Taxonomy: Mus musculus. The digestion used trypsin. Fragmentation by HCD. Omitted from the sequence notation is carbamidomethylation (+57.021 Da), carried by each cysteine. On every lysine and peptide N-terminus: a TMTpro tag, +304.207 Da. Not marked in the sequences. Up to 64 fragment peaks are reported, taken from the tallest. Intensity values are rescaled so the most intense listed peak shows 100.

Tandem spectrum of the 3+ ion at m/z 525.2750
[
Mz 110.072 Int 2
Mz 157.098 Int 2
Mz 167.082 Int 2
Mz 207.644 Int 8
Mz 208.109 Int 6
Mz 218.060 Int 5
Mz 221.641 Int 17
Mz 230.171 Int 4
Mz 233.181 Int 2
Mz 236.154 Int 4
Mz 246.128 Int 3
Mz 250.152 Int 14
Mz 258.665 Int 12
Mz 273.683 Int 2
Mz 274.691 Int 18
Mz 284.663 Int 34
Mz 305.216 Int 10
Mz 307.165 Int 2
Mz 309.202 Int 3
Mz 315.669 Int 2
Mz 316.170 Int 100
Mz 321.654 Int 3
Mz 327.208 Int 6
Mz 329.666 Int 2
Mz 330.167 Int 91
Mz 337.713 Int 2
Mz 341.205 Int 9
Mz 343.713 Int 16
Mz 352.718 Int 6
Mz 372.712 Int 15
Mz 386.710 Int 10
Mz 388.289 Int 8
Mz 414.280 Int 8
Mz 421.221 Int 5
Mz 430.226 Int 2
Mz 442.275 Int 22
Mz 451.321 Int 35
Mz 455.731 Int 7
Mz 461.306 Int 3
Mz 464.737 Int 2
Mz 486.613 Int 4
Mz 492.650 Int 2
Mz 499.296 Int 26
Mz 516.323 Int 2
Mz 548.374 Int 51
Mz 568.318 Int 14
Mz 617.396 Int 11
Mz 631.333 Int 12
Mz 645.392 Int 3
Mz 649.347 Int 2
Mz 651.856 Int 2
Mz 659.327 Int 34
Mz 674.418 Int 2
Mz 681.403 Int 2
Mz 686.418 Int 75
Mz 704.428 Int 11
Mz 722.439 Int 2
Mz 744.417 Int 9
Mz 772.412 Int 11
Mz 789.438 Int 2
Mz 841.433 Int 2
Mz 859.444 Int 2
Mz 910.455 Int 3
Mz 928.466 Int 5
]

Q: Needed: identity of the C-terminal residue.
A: The residue is lysine (K).

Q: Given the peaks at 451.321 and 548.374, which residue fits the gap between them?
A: It works out to 97.053, which fits proline (P) (residue mass 97.053).

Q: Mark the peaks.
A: 451.321: y1 +K | 548.374: y2 +P | 274.691: y2²⁺ | 442.275: b1 +H | 221.641: b1²⁺ | 499.296: b2 +G | 250.152: b2²⁺ | 659.327: b3 +C | 330.167: b3²⁺ | 772.412: b4 +L | 386.710: b4²⁺ | 859.444: b5 +S | 430.226: b5²⁺ | 617.396: y3-H3PO4 | 309.202: y3-H3PO4²⁺ | 704.428: y4-H3PO4 | 352.718: y4-H3PO4²⁺ | 841.433: b5-H2O | 421.221: b5-H2O²⁺ | 928.466: b6-H3PO4 | 464.737: b6-H3PO4²⁺ | 414.280: a1 | 631.333: a3 | 744.417: a4 | 218.060: internal GC | 110.072: immonium H | 305.216: intact tag

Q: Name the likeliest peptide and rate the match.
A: HGCLSS(+79.97)PK
Assignment confidence: firm

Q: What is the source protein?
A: Pleckstrin homology domain containing, family A member 5 (Plekha5, E9Q6H8), residues 527 to 534.